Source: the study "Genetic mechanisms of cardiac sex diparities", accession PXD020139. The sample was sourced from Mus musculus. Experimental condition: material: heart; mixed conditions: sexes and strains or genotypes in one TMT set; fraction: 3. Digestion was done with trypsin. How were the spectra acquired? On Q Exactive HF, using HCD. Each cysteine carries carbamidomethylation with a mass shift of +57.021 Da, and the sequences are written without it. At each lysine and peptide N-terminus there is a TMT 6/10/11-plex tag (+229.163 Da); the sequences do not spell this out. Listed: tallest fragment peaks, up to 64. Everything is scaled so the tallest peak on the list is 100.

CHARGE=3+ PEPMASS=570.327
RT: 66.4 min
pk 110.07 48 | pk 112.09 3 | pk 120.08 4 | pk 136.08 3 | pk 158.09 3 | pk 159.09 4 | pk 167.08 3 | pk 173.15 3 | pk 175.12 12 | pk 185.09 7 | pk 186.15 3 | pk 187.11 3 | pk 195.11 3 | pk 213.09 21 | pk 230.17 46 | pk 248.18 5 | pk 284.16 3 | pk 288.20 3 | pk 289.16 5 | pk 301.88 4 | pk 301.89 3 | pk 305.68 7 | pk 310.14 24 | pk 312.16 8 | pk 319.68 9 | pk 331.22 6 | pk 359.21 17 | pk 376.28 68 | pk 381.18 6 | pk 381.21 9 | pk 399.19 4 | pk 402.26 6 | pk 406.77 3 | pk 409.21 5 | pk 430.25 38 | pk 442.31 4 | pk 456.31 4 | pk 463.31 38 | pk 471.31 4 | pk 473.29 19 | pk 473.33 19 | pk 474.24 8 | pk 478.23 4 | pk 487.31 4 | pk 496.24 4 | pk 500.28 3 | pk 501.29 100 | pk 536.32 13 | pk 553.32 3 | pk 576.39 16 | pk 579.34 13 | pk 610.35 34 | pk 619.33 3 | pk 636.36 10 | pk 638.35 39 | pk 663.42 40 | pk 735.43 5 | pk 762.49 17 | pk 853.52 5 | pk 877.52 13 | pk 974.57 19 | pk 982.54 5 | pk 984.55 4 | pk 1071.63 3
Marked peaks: 376.28: y_1+ +K; 463.31: y_2+ +S; 576.39: y_3+ +I; 663.42: y_4+ +S; 762.49: y_5+ +V; 877.52: y_6+ +D; 974.57: y_7+ +P; 1071.63: y_8+ +P; 536.32: y_8++; 359.21: b_1+ +E; 430.25: b_2+ +A; 501.29: b_3+ +A; 638.35: b_4+ +H; 319.68: b_4++; 474.24: b_7++ +PPD; 331.22: a_1+; 402.26: a_2+; 473.29: a_3+; 610.35: a_4+; 185.09: int. PD-CO; 187.11: int. VS; 195.11: int. PP; 213.09: int. PD; 310.14: int. PPD; 312.16: int. PDV; 399.19: int. PDVS; 409.21: int. PPDV; 496.24: int. PPDVS; 110.07: imm(H); 230.17: intact tag
Peptide call: EAAHPPDVSISK, near certain, 99%
Mods: only the fixed ones
Theoretical neutral mass: 1707.9561 Da
Matched intensity: 79%
Source protein: Transforming acidic coiled-coil-containing protein 2 (Tacc2, Q9JJG0)
Residues: 913-924
Species: Mus musculus
Precursor neutral mass: 1707.959 Da